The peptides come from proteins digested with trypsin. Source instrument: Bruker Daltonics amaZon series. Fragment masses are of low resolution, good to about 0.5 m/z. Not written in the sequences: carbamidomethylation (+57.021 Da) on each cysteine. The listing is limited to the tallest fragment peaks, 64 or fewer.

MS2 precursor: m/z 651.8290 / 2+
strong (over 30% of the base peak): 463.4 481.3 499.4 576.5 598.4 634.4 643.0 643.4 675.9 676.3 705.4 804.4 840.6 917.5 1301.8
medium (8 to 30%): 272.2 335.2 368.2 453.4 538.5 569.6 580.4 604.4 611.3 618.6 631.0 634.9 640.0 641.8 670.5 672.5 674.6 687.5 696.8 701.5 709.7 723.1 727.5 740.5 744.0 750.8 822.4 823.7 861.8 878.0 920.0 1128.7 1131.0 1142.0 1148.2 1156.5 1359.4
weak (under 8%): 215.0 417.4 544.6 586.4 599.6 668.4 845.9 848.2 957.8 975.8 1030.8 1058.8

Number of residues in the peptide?
12 residues in total.

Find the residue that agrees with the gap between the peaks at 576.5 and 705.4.
Peak-to-peak difference 128.9; matches glutamate (E), residue mass 129.0.

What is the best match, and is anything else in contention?
ATGGVLVELCQR (99%)

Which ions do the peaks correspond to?
368.2 b5-H2O, 463.4 y3, 481.3 b6-H2O, 499.4 b6, 576.5 y4, 580.4 b7-H2O, 598.4 b7, 599.6 b7 13C, 643.0 precursor-H2O(2+), 687.5 y5-H2O, 705.4 y5, 727.5 b8, 804.4 y6, 840.6 b9, 917.5 y7, 1128.7 b11

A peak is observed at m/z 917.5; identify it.
Peak m/z 917.5 -> y7: the last 7 residues (LVELCQR), charge 1+.

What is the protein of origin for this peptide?
Methylmalonyl-CoA epimerase (mce, A0A975B602), residues 122 to 133.

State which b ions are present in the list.
b6, b7, b8, b9 and b11.

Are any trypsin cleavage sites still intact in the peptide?
The peptide contains none.